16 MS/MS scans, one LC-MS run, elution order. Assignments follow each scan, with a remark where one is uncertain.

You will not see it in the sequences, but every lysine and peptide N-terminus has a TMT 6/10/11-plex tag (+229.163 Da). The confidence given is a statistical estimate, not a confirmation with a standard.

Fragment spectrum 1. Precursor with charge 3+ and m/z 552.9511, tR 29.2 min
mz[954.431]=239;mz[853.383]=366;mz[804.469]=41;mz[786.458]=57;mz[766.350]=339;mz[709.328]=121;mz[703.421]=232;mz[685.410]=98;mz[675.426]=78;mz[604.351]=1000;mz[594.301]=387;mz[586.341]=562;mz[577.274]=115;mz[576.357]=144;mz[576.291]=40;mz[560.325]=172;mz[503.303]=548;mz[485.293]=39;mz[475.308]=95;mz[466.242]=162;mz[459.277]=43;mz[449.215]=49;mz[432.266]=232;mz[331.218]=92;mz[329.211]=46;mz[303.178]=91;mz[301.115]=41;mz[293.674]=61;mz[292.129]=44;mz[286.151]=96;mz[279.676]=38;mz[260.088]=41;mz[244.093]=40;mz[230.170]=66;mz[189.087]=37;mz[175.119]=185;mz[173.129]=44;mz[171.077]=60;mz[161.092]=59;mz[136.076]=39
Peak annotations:
mz,ion
175.119,y1
303.178,y2
466.242,y3
594.301,y4
709.328,y5
766.350,y6
853.383,y7
954.431,y8
331.218,b1
432.266,b2
503.303,b3
604.351,b4
703.421,b5
804.469,b6
286.151,y2-NH3
449.215,y3-NH3
576.291,y4-H2O
577.274,y4-NH3
485.293,b3-H2O
586.341,b4-H2O
685.410,b5-H2O
786.458,b6-H2O
475.308,a3
576.357,a4
675.426,a5
161.092,internal TS-CO
171.077,internal TS-H2O
189.087,internal TS
244.093,internal DQ
260.088,internal SGD
292.129,internal QY
301.115,internal GDQ
136.076,imm(Y)
230.170,whole tag
Peptide: TTATVTSGDQYQR
Confidence in the match: near certain
Could also be: nothing close
Matched intensity: 94%
Backbone bonds with an ion: 12 of 12
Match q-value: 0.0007

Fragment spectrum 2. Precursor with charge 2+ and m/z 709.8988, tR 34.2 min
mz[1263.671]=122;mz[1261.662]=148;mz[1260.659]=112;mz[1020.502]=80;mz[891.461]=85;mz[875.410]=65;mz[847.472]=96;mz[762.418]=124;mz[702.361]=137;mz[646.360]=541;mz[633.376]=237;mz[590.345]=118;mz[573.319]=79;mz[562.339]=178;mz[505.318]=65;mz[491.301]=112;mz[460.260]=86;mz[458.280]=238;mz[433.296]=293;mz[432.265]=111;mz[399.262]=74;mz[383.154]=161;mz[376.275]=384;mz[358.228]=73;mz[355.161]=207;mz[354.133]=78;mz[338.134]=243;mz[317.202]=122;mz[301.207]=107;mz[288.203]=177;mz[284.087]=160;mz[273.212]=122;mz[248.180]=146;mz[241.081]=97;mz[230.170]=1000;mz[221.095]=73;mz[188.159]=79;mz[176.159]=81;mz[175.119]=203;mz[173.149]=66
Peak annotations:
mz,ion
376.275,y1
847.472,y6
458.280,b2
230.170,whole tag
Peptide: IDNPESSAK
Confidence in the match: likely
Could also be: QTGGENLGGK, long shot
More than one peptide fits the precursor and some of the fragments.

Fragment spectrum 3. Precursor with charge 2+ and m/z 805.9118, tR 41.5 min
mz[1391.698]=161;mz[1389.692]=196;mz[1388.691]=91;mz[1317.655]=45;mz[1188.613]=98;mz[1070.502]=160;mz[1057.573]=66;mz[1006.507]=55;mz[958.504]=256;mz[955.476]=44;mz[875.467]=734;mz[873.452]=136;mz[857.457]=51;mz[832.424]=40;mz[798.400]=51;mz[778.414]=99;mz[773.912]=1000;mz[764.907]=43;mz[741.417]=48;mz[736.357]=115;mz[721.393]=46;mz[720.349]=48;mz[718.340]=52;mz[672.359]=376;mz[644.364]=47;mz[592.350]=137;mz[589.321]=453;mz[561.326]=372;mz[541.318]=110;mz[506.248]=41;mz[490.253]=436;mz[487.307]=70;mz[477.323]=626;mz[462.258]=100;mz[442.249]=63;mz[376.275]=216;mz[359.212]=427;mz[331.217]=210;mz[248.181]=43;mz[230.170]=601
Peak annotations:
mz,ion
376.275,y1
477.323,y2
592.350,y3
721.393,y4
778.414,y5
875.467,y6
359.212,b1
490.253,b2
589.321,b3
736.357,b4
857.457,y6-H2O
958.504,y7-CH4SO
1057.573,y8-CH4SO
1188.613,y9-CH4SO
672.359,b4-CH4SO
718.340,b4-H2O
955.476,b7-CH4SO
1070.502,b8-CH4SO
331.217,a1
462.258,a2
561.326,a3
773.912,parent-CH4SO²⁺
230.170,whole tag
Peptide: EMVM[Oxidation]PGEDTK
Confidence in the match: near certain
Could also be: nothing close
Matched intensity: 84%
Backbone bonds with an ion: 9 of 9
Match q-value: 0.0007

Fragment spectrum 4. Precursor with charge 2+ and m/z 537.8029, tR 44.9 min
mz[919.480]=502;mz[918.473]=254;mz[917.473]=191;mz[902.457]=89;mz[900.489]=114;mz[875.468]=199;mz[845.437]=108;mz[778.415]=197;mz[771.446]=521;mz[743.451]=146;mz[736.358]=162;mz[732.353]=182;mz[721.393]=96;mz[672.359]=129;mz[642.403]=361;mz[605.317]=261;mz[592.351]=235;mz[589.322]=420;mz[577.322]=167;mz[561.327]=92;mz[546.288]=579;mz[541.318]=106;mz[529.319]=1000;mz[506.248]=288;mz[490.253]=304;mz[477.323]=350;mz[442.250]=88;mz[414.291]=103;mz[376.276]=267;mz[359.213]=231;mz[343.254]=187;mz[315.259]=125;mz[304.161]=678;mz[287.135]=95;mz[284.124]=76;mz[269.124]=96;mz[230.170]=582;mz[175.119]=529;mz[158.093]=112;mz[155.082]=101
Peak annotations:
mz,ion
175.119,y1
304.161,y2
546.288,y4
732.353,y6
343.254,b1
414.291,b2
529.319,b3
642.403,b4
771.446,b5
900.489,b6
158.093,y1-NH3
287.135,y2-NH3
315.259,a1
743.451,a5
230.170,whole tag
Peptide: LADLEER
Confidence in the match: near certain
Could also be: nothing close
Matched intensity: 51%
Backbone bonds with an ion: 6 of 6
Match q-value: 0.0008
Protein's organism: Drosophila melanogaster
Likely co-fragmented peptide: EM[Oxidation]VMPGEDTK (3+, m/z 537.61): y1 376.276, y2 477.323, b2 506.248, y3 592.351, b3 605.317, y4 721.393, b4 736.358, y5 778.415, y6 875.468

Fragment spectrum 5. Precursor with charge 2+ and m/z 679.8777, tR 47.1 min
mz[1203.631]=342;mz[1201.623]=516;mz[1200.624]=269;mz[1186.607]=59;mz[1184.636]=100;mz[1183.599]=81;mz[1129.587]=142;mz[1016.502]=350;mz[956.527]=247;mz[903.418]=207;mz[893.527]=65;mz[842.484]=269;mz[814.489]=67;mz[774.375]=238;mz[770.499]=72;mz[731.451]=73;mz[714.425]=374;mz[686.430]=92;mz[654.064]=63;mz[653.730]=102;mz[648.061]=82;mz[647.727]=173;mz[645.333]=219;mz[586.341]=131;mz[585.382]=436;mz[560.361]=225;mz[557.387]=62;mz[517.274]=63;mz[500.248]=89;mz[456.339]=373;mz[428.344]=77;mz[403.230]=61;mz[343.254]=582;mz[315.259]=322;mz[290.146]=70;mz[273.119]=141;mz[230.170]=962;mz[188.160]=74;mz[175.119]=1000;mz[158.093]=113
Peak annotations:
mz,ion
175.119,y1
290.146,y2
403.230,y3
517.274,y4
645.333,y5
774.375,y6
903.418,y7
1016.502,y8
343.254,b1
456.339,b2
585.382,b3
714.425,b4
842.484,b5
956.527,b6
1184.636,b8
158.093,y1-NH3
273.119,y2-NH3
500.248,y4-NH3
315.259,a1
428.344,a2
557.387,a3
686.430,a4
814.489,a5
230.170,whole tag
Peptide: LIEEQNLDR
Confidence in the match: near certain
Could also be: nothing close
Matched intensity: 73%
Backbone bonds with an ion: 8 of 8
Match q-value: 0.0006
Protein's organism: Drosophila melanogaster

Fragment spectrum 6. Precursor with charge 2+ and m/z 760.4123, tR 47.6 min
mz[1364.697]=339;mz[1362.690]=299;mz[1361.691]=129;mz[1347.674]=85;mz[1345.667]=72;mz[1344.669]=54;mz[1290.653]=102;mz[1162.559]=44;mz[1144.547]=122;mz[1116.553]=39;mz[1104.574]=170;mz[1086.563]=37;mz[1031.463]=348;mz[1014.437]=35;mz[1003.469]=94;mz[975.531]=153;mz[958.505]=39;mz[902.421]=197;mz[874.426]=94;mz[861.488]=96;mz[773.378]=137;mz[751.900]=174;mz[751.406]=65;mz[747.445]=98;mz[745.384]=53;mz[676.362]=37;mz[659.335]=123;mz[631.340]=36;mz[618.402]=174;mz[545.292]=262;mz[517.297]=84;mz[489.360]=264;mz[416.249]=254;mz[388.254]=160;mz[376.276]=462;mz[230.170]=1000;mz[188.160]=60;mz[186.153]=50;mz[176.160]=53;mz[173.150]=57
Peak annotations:
mz,ion
376.276,y1
489.360,y2
618.402,y3
747.445,y4
861.488,y5
975.531,y6
1104.574,y7
416.249,b1
545.292,b2
659.335,b3
773.378,b4
902.421,b5
1031.463,b6
1144.547,b7
958.505,y6-NH3
1086.563,y7-H2O
1014.437,b6-NH3
388.254,a1
517.297,a2
631.340,a3
745.384,a4
874.426,a5
1003.469,a6
1116.553,a7
751.406,parent-H2O²⁺
751.900,parent-NH3²⁺
230.170,whole tag
Peptide: WENNEEIK
Confidence in the match: near certain
Could also be: nothing close
Matched intensity: 78%
Backbone bonds with an ion: 7 of 7
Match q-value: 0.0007

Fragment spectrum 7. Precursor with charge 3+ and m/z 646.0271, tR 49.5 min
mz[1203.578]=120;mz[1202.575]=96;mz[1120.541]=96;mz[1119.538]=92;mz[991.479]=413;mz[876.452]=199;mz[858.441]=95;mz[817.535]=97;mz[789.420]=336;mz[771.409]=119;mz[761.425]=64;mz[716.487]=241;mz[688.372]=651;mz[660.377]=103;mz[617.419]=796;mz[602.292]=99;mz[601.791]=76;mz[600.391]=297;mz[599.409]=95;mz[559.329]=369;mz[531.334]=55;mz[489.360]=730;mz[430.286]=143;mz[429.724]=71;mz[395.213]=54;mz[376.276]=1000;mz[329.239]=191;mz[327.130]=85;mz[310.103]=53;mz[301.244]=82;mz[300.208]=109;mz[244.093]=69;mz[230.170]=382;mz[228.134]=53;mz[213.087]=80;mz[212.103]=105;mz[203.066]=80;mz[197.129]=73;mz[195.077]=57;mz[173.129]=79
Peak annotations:
mz,ion
376.276,y1
489.360,y2
617.419,y3
716.487,y4
817.535,y5
329.239,b1
430.286,b2
559.329,b3
688.372,b4
789.420,b5
876.452,b6
991.479,b7
1119.538,b8
599.409,y3-H2O
600.391,y3-NH3
771.409,b5-H2O
858.441,b6-H2O
1202.575,b9-H2O
301.244,a1
531.334,a3
660.377,a4
761.425,a5
203.066,internal SD
228.134,internal VQ
244.093,internal DQ
230.170,whole tag
1120.541,b8 iso1
1203.578,b9-H2O iso1
Peptide: VTEETSDQTVQLK
Confidence in the match: near certain
Could also be: nothing close
Matched intensity: 88%
Backbone bonds with an ion: 12 of 12
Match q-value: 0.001

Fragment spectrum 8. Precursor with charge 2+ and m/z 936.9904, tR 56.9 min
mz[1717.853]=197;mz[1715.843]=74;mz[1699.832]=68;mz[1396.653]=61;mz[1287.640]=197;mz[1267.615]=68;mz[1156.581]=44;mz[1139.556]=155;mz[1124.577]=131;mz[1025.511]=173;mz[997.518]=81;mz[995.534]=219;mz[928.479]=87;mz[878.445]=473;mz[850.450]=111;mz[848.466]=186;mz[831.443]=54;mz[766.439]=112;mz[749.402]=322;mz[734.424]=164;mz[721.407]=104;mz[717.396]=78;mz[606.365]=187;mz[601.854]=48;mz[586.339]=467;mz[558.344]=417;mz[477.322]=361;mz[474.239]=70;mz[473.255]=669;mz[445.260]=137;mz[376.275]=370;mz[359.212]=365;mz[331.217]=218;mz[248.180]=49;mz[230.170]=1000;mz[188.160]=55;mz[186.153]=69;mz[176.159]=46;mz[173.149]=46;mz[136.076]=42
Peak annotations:
mz,ion
376.275,y1
477.322,y2
606.365,y3
734.424,y4
848.466,y5
995.534,y6
1124.577,y7
1287.640,y8
359.212,b1
473.255,b2
586.339,b3
749.402,b4
878.445,b5
1025.511,b6
1139.556,b7
1267.615,b8
1396.653,b9
717.396,y4-NH3
831.443,y5-NH3
331.217,a1
445.260,a2
558.344,a3
721.407,a4
850.450,a5
997.518,a6
928.479,parent-NH3²⁺
136.076,imm(Y)
230.170,whole tag
Peptide: ENIYEFNQETK
Confidence in the match: near certain
Could also be: nothing close
Matched intensity: 89%
Backbone bonds with an ion: 10 of 10
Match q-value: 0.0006
Protein's organism: Drosophila melanogaster

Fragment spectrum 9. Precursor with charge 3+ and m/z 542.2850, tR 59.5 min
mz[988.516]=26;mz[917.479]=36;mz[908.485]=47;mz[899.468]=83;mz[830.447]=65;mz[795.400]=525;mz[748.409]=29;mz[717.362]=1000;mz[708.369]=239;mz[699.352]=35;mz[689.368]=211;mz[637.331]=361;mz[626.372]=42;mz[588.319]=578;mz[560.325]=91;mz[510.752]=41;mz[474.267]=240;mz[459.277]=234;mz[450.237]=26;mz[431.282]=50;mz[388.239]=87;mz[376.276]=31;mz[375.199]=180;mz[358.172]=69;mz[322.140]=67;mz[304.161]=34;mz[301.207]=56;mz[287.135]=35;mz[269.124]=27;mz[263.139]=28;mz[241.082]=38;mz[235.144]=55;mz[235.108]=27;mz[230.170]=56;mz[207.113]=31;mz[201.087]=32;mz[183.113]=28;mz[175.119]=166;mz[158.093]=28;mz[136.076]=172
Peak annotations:
mz,ion
175.119,y1
304.161,y2
375.199,y3
474.267,y4
637.331,y5
708.369,y6
795.400,y7
908.485,y8
301.207,b1
388.239,b2
459.277,b3
588.319,b4
717.362,b5
830.447,b6
917.479,b7
988.516,b8
158.093,y1-NH3
287.135,y2-NH3
358.172,y3-NH3
510.752,y9-NH3²⁺
699.352,b5-H2O
899.468,b7-H2O
431.282,a3
560.325,a4
689.368,a5
201.087,internal AE
207.113,internal AY-CO
235.108,internal AY
235.144,internal YV-CO
263.139,internal YV
322.140,internal SAY
136.076,imm(Y)
230.170,whole tag
Peptide: ASAEEISAYVAER
Confidence in the match: near certain
Could also be: nothing close
Matched intensity: 96%
Backbone bonds with an ion: 12 of 12
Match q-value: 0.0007
Protein's organism: Drosophila melanogaster

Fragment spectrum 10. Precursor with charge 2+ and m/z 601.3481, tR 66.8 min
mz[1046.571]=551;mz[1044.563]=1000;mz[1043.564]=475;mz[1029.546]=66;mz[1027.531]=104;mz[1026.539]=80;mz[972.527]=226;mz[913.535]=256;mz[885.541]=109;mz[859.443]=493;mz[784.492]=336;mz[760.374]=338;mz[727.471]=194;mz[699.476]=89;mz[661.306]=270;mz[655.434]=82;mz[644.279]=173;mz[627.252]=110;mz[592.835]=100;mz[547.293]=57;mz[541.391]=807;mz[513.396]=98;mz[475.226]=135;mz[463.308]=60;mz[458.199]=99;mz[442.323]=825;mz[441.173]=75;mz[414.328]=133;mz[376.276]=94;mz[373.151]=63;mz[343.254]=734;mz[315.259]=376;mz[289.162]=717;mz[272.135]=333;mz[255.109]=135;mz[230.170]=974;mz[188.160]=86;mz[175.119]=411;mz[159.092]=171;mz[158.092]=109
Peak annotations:
mz,ion
175.119,y1
289.162,y2
475.226,y4
661.306,y5
760.374,y6
859.443,y7
343.254,b1
442.323,b2
541.391,b3
727.471,b4
784.492,b5
913.535,b6
158.092,y1-NH3
272.135,y2-NH3
458.199,y4-NH3
644.279,y5-NH3
315.259,a1
414.328,a2
513.396,a3
699.476,a4
885.541,a6
592.835,parent-NH3²⁺
373.151,internal WGE
159.092,imm(W)
230.170,whole tag
Peptide: LVVWGENR
Confidence in the match: near certain
Could also be: nothing close
Matched intensity: 72%
Backbone bonds with an ion: 7 of 7
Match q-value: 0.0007
Protein's organism: Drosophila melanogaster

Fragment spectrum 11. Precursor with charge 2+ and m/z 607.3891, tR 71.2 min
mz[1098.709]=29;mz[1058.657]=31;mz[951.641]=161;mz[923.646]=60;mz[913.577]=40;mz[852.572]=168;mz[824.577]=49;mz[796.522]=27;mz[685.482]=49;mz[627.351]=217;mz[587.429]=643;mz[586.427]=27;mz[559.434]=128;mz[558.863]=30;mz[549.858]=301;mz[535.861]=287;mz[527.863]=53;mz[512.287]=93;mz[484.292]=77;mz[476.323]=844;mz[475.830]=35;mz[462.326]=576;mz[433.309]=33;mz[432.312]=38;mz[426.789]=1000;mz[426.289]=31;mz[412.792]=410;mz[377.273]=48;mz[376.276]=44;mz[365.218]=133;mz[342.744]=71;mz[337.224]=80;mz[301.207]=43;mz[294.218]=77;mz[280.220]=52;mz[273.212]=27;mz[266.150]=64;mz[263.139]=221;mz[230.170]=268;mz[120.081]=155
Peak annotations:
mz,ion
376.276,y1
685.482,y4
913.577,y6
301.207,b1
273.212,a1
230.170,whole tag
Peptide: APMPVLK
Confidence in the match: very likely
Could also be: nothing close
Matched intensity: 7%
Backbone bonds with an ion: 3 of 6
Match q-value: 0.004
Protein's organism: Drosophila melanogaster

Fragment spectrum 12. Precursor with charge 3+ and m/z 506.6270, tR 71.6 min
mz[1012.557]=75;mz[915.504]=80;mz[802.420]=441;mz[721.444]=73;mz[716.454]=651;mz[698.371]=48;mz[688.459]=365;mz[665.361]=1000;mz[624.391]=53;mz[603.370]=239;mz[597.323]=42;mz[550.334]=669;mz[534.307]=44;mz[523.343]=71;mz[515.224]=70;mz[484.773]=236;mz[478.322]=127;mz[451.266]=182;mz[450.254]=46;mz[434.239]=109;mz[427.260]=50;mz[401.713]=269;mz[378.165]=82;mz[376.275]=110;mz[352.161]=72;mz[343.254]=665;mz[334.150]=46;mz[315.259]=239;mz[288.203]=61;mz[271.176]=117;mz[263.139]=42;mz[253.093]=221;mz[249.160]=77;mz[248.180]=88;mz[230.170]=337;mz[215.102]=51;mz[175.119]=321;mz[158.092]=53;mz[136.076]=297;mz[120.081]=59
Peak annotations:
mz,ion
175.119,y1
288.203,y2
451.266,y3
550.334,y4
665.361,y5
802.420,y6
401.713,y6²⁺
915.504,y7
1012.557,y8
343.254,b1
603.370,b3
716.454,b4
427.260,b5²⁺
484.773,b6²⁺
534.307,b7²⁺
158.092,y1-NH3
271.176,y2-NH3
434.239,y3-NH3
315.259,a1
478.322,a2
688.459,a4
215.102,internal DV
253.093,internal HD
263.139,internal VY
352.161,internal HDV
378.165,internal DVY
515.224,internal HDVY
136.076,imm(Y)
230.170,whole tag
Peptide: IYPLHDVYIR
Confidence in the match: near certain
Could also be: nothing close
Matched intensity: 91%
Backbone bonds with an ion: 9 of 9
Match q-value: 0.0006
Protein's organism: Drosophila melanogaster

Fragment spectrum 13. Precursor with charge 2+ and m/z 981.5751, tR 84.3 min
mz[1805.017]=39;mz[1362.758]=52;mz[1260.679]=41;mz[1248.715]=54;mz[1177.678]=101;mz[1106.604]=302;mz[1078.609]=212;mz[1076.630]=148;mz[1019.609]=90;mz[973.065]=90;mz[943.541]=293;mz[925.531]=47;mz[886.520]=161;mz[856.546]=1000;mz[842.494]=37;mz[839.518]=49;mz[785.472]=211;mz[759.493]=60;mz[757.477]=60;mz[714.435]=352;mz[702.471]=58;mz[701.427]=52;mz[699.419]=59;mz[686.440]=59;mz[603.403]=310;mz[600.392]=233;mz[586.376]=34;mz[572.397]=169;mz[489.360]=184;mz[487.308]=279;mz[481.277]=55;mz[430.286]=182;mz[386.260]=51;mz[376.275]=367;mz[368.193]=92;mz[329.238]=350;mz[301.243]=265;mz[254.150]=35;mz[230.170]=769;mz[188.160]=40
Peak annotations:
mz,ion
376.275,y1
489.360,y2
603.403,y3
702.471,y4
759.493,y5
856.546,y6
1019.609,y7
1076.630,y8
1177.678,y9
1248.715,y10
1362.758,y11
329.238,b1
430.286,b2
487.308,b3
600.392,b4
714.435,b5
785.472,b6
886.520,b7
943.541,b8
1106.604,b9
1260.679,b11
586.376,y3-NH3
839.518,y6-NH3
925.531,b8-H2O
301.243,a1
572.397,a4
686.440,a5
757.477,a6
1078.609,a9
973.065,parent-NH3²⁺
254.150,internal PGV
368.193,internal PGVN
481.277,internal PGVNL
230.170,whole tag
Peptide: VTGLNATGYPGVNLK
Confidence in the match: near certain
Could also be: nothing close
Matched intensity: 96%
Backbone bonds with an ion: 14 of 14
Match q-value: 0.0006

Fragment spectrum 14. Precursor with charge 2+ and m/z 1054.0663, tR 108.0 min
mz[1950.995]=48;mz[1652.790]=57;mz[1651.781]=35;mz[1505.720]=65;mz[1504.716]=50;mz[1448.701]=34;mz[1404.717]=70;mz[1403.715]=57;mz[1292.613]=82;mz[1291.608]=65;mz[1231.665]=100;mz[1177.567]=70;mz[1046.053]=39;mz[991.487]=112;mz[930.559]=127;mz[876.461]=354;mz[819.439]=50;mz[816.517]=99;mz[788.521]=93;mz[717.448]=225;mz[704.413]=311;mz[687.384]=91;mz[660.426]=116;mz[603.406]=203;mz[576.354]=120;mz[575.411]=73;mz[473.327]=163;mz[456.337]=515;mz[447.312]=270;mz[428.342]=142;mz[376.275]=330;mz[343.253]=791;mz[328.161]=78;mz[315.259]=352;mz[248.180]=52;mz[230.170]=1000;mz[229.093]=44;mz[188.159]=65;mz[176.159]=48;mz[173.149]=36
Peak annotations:
mz,ion
376.275,y1
447.312,y2
576.354,y3
704.413,y4
819.439,y5
876.461,y6
991.487,y7
1177.567,y8
1291.608,y9
1504.716,y12
1651.781,y13
343.253,b1
456.337,b2
603.406,b3
660.426,b4
717.448,b5
816.517,b6
930.559,b7
1231.665,b9
1403.715,b11
687.384,y4-NH3
315.259,a1
428.342,a2
575.411,a3
788.521,a6
328.161,internal GGVN
230.170,whole tag
1292.613,y9 iso1
1404.717,b11 iso1
1505.720,y12 iso1
1652.790,y13 iso1
Peptide: LIFGGVNWDGDQEAK
Confidence in the match: near certain
Could also be: nothing close
Matched intensity: 92%
Backbone bonds with an ion: 14 of 14
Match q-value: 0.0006
Protein's organism: Drosophila melanogaster

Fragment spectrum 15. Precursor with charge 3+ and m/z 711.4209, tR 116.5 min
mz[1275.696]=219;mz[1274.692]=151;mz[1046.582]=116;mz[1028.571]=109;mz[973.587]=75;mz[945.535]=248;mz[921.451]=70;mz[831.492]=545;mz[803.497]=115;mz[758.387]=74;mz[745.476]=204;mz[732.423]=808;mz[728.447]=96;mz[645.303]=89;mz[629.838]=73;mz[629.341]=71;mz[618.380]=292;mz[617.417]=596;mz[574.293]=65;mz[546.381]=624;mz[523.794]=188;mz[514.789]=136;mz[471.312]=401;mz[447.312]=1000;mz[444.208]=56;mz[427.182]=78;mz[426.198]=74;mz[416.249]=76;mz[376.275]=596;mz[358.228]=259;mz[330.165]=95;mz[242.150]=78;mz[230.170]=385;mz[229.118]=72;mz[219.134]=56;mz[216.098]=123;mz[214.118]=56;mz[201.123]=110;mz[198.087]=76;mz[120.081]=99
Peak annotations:
mz,ion
376.275,y1
447.312,y2
546.381,y3
617.417,y4
745.476,y5
973.587,y7
358.228,b1
471.312,b2
618.380,b3
732.423,b4
831.492,b5
945.535,b6
1046.582,b7
1274.692,b9
728.447,y5-NH3
1028.571,b7-H2O
803.497,a5
198.087,internal NT-H2O
201.123,internal LD-CO
214.118,internal NV
216.098,internal NT
229.118,internal LD
242.150,internal LQ
330.165,internal TLD
444.208,internal NTLD
120.081,imm(F)
230.170,whole tag
1275.696,b9 iso1
Peptide: QIFNVNTLDLQAVAK
Confidence in the match: near certain
Could also be: nothing close
Matched intensity: 88%
Backbone bonds with an ion: 14 of 14
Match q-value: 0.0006
Protein's organism: Drosophila melanogaster

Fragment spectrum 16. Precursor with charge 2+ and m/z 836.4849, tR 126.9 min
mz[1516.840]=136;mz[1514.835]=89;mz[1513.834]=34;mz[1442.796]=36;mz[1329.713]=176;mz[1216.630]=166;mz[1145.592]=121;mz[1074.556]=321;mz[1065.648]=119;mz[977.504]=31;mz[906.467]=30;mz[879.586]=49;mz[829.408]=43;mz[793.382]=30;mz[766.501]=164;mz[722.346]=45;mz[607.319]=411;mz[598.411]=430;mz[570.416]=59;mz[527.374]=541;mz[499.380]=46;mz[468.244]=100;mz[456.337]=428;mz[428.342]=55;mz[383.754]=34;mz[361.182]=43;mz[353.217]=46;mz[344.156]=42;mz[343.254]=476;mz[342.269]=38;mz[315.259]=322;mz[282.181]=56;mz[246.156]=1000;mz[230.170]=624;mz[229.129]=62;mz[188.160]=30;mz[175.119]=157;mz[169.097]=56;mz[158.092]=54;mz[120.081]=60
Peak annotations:
mz,ion
175.119,y1
246.156,y2
361.182,y3
607.319,y5
722.346,y6
793.382,y7
906.467,y8
977.504,y9
1074.556,y10
1145.592,y11
1216.630,y12
1329.713,y13
343.254,b1
456.337,b2
527.374,b3
598.411,b4
766.501,b6
879.586,b7
1065.648,b9
158.092,y1-NH3
229.129,y2-NH3
344.156,y3-NH3
315.259,a1
428.342,a2
499.380,a3
570.416,a4
169.097,internal AP
282.181,internal PAL
353.217,internal LAAP
468.244,internal PALAD
120.081,imm(F)
230.170,whole tag
Peptide: ILAAPALADFVDAR
Confidence in the match: near certain
Could also be: nothing close
Matched intensity: 94%
Backbone bonds with an ion: 12 of 13
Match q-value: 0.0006

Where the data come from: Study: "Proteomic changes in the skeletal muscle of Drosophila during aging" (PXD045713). The sample comes from Drosophila melanogaster. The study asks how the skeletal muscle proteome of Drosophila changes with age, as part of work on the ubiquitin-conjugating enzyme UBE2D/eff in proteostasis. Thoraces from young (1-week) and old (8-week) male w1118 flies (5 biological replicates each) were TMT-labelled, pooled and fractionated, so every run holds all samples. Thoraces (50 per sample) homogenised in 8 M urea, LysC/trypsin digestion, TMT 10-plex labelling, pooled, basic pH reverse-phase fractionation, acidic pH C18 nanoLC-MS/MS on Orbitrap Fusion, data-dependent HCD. Protease: trypsin. Peptides were fragmented with HCD and the spectra were recorded on Orbitrap Fusion.